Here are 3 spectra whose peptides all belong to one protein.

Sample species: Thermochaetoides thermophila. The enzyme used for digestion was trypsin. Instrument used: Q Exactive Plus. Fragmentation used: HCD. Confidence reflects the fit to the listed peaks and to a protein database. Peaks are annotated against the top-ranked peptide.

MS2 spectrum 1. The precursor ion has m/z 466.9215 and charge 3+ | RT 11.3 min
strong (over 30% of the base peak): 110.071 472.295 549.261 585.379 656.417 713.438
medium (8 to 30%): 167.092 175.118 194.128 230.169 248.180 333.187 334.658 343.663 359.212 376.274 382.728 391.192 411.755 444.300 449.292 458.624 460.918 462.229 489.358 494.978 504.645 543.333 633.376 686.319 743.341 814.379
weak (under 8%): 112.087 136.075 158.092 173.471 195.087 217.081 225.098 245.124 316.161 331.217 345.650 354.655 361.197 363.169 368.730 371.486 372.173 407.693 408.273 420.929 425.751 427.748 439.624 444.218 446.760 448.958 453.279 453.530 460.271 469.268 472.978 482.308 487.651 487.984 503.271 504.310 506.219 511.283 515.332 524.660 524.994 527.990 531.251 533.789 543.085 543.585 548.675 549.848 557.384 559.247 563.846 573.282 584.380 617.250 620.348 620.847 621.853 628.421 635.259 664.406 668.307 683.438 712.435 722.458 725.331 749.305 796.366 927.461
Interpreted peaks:
- imm. H, 110.071
- imm. R-NH3, 112.087
- y1-NH3, 158.092
- internal GH-CO, 167.092
- y1, 175.118
- internal GH, 195.087
- internal SE, 217.081
- internal HS, 225.098
- intact tag, 230.169
- y2-NH3, 245.124
- y3-NH3, 316.161
- a1, 331.217
- y3, 333.187
- y6-H2O 2+, 334.658
- y6 2+, 343.663
- b1, 359.212
- y7-H2O 2+, 363.169
- y7 2+, 372.173
- y8 2+, 407.693
- b6 2+, 425.751
- y4-H2O, 444.218
- a2, 444.300
- precursor-H2O 3+, 460.918
- y4, 462.229
- b7 2+, 469.268
- b2, 472.295
- y5-H2O, 531.251
- b8 2+, 533.789
- y5, 549.261
- a3, 557.384
- b3, 585.379
- a4, 628.421
- b4, 656.417
- y6-H2O, 668.307
- y6, 686.319
- b5, 713.438
- y7-H2O, 725.331
- y7, 743.341
- y8-H2O, 796.366
- y8, 814.379
- y9, 927.461
Putative peptide: [+229.1629]-ELLAGHSEASR - 99%

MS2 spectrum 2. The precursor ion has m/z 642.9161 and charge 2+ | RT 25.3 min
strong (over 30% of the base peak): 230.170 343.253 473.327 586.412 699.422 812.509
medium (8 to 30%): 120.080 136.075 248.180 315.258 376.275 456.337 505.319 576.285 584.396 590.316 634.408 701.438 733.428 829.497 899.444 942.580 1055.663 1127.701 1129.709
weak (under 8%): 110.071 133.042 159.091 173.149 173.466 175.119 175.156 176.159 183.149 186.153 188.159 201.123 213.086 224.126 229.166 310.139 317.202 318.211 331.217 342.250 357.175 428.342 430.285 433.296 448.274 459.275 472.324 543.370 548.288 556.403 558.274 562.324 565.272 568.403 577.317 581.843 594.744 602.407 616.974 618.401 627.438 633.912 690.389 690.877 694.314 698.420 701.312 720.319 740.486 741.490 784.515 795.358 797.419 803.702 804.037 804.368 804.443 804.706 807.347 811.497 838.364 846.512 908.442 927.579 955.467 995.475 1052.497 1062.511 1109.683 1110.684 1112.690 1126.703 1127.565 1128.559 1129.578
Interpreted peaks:
- intact tag, 230.170
- a1, 315.258
- b1, 343.253
- internal LQD, 357.175
- y1, 376.275
- a2, 428.342
- b2, 456.337
- y2, 473.327
- a3, 556.403
- y3-H2O, 568.403
- b3, 584.396
- y3, 586.412
- precursor-H2O 2+, 633.912
- precursor-NH3 2+, 634.408
- b4, 699.422
- y4, 701.438
- a5, 784.515
- b5, 812.509
- y5, 829.497
- y6, 942.580
Putative peptide: [+229.1629]-LLQDIPK[+229.1629] - 99%

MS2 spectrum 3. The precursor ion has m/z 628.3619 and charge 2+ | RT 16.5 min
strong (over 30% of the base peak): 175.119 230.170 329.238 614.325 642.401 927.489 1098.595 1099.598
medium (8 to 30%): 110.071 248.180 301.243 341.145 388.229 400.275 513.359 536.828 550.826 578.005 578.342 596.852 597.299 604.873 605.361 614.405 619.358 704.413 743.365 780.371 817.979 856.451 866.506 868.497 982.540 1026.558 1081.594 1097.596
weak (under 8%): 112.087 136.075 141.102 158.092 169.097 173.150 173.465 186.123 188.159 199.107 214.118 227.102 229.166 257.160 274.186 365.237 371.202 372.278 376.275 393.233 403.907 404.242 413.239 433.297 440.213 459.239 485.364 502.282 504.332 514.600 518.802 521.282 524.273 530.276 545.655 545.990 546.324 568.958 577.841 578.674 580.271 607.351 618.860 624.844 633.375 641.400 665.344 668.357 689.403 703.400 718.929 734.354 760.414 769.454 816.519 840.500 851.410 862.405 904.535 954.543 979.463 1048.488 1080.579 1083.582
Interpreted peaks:
- imm. R-NH3, 112.087
- y1-NH3, 158.092
- y1, 175.119
- internal NV-CO, 186.123
- internal EP-CO, 199.107
- internal NV, 214.118
- internal EP, 227.102
- intact tag, 230.170
- y2-NH3, 257.160
- y2, 274.186
- a1, 301.243
- b1, 329.238
- internal PEN, 341.145
- y3-NH3, 371.202
- a2, 372.278
- y3, 388.229
- b2, 400.275
- internal PENV, 440.213
- a3, 485.364
- b3, 513.359
- y5-NH3, 597.299
- y5, 614.325
- a4, 614.405
- precursor-H2O 2+, 619.358
- b4, 642.401
- y6, 743.365
- a6, 840.500
- y7, 856.451
- b6, 868.497
- y8, 927.489
- a7, 954.543
- b7, 982.540
Putative peptide: [+229.1629]-VALEPENVR - 99%

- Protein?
  Ribosomal protein L9 domain-containing protein (CTHT_0010280, G0S0J9, Chaetomium thermophilum).

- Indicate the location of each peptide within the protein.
  LLQDIPK (60-66), ELLAGHSEASR (215-225), VALEPENVR (226-234).

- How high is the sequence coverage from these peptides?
  The sequence coverage is 27 of 303 residues, equal to 9%.